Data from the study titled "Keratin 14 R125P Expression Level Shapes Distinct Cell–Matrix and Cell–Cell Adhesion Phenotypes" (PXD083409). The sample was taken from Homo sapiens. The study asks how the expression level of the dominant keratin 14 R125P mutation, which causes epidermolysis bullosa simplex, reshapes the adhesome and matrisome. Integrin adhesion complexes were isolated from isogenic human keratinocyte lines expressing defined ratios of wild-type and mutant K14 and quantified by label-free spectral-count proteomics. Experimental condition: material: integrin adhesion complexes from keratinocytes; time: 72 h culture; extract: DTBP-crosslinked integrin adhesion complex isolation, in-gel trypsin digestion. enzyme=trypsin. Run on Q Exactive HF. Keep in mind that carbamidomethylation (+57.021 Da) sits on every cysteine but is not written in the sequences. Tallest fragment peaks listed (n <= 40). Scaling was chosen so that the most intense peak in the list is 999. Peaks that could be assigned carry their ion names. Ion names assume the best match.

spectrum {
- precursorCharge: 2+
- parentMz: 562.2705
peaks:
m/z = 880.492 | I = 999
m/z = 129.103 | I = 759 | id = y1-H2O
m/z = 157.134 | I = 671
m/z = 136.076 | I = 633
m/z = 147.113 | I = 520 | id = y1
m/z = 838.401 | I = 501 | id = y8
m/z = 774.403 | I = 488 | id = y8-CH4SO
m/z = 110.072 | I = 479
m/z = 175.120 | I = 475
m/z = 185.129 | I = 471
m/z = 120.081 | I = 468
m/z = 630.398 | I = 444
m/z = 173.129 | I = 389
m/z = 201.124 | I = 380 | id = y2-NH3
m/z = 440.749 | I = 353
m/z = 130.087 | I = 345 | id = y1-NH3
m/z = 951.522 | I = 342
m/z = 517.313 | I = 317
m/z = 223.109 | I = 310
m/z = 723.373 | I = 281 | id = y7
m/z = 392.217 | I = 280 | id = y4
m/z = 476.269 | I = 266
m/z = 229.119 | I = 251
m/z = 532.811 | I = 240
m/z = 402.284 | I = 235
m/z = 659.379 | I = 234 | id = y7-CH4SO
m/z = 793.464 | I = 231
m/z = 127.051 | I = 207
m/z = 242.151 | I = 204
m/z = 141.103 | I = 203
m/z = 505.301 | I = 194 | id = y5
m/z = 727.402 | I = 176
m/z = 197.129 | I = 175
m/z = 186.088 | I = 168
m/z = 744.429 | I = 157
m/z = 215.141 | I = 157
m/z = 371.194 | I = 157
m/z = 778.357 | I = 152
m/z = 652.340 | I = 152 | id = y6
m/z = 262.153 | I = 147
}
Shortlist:
  GDIDAM[Oxidation]ISSAK	0.99
Error: +3.3 ppm | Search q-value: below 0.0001 | Species: Homo sapiens | Precursor neutral mass: 1122.526 Da | Stretches of unproven order: G1-I3, S8-A10